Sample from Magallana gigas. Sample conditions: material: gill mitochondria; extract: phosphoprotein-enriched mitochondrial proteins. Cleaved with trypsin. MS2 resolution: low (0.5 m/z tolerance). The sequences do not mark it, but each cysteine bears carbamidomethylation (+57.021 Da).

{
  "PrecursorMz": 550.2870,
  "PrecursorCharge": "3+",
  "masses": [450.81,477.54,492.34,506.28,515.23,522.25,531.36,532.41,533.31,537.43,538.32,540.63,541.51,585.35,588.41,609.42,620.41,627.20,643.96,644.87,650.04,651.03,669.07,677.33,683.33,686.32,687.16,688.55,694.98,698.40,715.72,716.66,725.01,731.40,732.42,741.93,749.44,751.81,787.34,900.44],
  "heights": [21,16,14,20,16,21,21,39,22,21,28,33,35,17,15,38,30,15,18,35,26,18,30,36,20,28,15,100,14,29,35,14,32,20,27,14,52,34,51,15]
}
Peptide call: VTVGDISDIEQTIMK (90%)
Chemical formula: C70H121N17O26S; Monoisotopic mass: 1647.8389 Da; Share of listed intensity explained: 33%; Bonds covered: 8 of 14; Precursor neutral mass: 1647.839 Da; Order not shown by the fragments: V1-T2, V3-I6, S7-D8, T12-I13
Interpreted peaks: 450.81: b9 2+, 492.34: y4, 515.23: b10 2+, 585.35: b6, 620.41: y5, 686.32: b13 2+, 725.01: y13 2+, 731.40: y6-H2O, 732.42: y6-NH3, 749.44: y6, 751.81: b14 2+, 787.34: b8, 900.44: b9